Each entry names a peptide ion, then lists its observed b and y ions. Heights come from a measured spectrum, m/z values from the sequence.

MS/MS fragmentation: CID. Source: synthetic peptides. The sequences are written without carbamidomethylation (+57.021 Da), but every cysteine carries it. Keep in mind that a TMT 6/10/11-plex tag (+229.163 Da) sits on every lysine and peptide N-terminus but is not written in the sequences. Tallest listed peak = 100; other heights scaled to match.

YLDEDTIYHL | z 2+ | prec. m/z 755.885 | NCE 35
269.161 11% [y2]; 393.234 7% [b1]; 432.224 10% [y3]; 506.318 3% [b2]; 545.308 2% [y4];
559.772 2% [y9^2+]; 621.345 14% [b3]; 646.356 11% [y5]; 690.338 100% [b9^2+]; 865.414 16% [b5];
890.425 6% [y7]; 966.462 9% [b6]; 1005.452 1% [y8]; 1079.546 24% [b7]; 1118.536 2% [y9];
1242.609 46% [b8]

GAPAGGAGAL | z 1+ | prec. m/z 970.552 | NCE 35
287.192 5% [b1]; 358.229 26% [b2]; 445.241 3% [y6]; 455.282 3% [b3]; 516.278 1% [y7];
526.319 24% [b4]; 583.340 15% [b5]; 613.330 49% [y8]; 640.362 28% [b6]; 684.367 11% [y9];
711.399 50% [b7]; 768.420 45% [b8]; 839.457 100% [b9]

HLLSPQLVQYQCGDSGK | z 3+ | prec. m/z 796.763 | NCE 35
367.229 7% [b1]; 376.276 50% [y1]; 426.708 14% [y6^2+]; 433.297 36% [y2]; 453.274 39% [b6^2+];
480.313 7% [b2]; 490.737 18% [y7^2+]; 509.816 100% [b7^2+]; 520.329 46% [y3]; 559.350 43% [b8^2+];
572.269 21% [y8^2+]; 593.397 21% [b3]; 623.379 68% [b9^2+]; 635.356 21% [y4]; 636.298 36% [y9^2+];
680.429 46% [b4]; 685.832 14% [y10^2+]; 692.378 64% [y5]; 704.911 54% [b10^2+]; 742.374 21% [y11^2+];
768.940 43% [b11^2+]; 777.482 32% [b5]; 806.404 11% [y12^2+]; 848.956 68% [b12^2+]; 852.408 100% [y6];
854.930 18% [y13^2+]; 877.466 29% [b13^2+]; 898.446 11% [y14^2+]; 905.541 14% [b6]; 934.980 32% [b14^2+];
954.988 4% [y15^2+]; 978.496 46% [b15^2+]; 980.467 43% [y7]; 1007.007 11% [b16^2+]; 1011.530 4% [y16^2+];
1018.625 18% [b7]; 1117.693 82% [b8]; 1143.530 36% [y8]; 1245.752 14% [b9]; 1271.589 25% [y9];
1408.815 7% [b10]